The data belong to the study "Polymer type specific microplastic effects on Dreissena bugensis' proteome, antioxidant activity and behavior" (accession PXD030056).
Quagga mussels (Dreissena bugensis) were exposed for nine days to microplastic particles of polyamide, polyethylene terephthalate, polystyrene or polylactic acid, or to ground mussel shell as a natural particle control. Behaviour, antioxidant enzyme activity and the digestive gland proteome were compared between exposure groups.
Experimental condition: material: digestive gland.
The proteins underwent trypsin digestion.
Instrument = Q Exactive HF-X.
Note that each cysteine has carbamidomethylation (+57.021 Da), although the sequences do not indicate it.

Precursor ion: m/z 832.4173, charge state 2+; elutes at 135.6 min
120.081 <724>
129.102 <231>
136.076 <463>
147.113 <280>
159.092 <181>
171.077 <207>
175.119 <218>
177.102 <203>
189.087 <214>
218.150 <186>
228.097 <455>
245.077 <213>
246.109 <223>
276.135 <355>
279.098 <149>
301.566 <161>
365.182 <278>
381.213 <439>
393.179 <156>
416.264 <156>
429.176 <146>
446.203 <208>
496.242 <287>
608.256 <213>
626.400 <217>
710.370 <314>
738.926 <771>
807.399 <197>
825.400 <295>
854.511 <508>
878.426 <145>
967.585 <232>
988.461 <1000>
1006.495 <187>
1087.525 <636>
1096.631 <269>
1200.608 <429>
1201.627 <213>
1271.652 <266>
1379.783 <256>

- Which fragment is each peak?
  147.113 = y(1)+; 218.150 = y(2)+; 381.213 = y(3)+; 496.242 = y(4)+; 710.370 = y(6)+; 825.400 = y(7)+; 988.461 = y(8)+; 1087.525 = y(9)+; 1200.608 = y(10)+; 1271.652 = y(11)+; 189.087 = b(2)+; 246.109 = b(3)+; 393.179 = b(4)+; 129.102 = y(1)-H2O+; 807.399 = y(7)-H2O+; 171.077 = b(2)-H2O+; 228.097 = b(3)-H2O+; 446.203 = b(5)-H2O+; 365.182 = a(4)+; 276.135 = int. GFA; 279.098 = int. YD; 120.081 = immonium F; 136.076 = immonium Y

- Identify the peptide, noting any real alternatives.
  STGFALVYDTLDYAK
Probability correct: 99%